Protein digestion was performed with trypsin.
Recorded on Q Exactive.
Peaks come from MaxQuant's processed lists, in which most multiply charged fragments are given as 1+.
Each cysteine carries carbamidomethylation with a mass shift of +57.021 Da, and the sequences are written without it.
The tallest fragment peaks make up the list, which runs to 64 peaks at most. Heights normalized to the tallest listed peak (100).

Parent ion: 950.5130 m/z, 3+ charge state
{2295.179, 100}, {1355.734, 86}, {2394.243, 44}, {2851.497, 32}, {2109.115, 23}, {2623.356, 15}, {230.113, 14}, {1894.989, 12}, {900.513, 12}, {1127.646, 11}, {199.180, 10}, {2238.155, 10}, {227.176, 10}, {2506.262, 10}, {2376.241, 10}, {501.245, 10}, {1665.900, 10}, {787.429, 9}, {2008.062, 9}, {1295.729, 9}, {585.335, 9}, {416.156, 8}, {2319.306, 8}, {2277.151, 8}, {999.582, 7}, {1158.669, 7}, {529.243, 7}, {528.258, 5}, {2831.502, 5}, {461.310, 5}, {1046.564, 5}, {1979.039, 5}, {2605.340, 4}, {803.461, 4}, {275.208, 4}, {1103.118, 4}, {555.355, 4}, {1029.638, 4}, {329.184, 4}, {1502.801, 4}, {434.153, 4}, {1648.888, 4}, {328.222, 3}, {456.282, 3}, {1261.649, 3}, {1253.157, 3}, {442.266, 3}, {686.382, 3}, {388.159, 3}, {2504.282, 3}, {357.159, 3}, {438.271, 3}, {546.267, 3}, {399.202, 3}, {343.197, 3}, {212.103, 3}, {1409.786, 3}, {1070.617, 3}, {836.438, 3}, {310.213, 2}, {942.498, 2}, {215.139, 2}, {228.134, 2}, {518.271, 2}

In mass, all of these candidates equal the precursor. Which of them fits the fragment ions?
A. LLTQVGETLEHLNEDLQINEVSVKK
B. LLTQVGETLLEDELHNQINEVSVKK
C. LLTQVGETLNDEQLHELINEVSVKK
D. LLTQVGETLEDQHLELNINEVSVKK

(C)
Match counts for b and y ions: 15 for A, 17 for B, 19 for C and 15 for D.

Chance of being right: 99%
What each peak is: {"275.208": "y(2)", "461.310": "y(4)", "803.461": "y(7)", "1029.638": "y(9)", "1158.669": "y(10)", "1295.729": "y(11)", "1665.900": "y(14)", "1894.989": "y(16)", "2008.062": "y(17)", "2109.115": "y(18)", "2238.155": "y(19)", "2295.179": "y(20)", "2394.243": "y(21)", "1261.649": "y(22)^2+", "2623.356": "y(23)", "227.176": "b(2)", "328.222": "b(3)", "456.282": "b(4)", "555.355": "b(5)", "1648.888": "y(14)-17", "1046.564": "y(18)-17^2+", "2277.151": "y(20)-18", "2376.241": "y(21)-18", "2504.282": "y(22)-18", "1253.157": "y(22)-17^2+", "2605.340": "y(23)-18", "310.213": "b(3)-18", "438.271": "b(4)-18", "199.180": "a(2)", "212.103": "int. TQ-18", "215.139": "int. LT", "228.134": "int. QV", "230.113": "int. TQ", "329.184": "int. TQV", "343.197": "int. LTQ", "442.266": "int. LTQV"}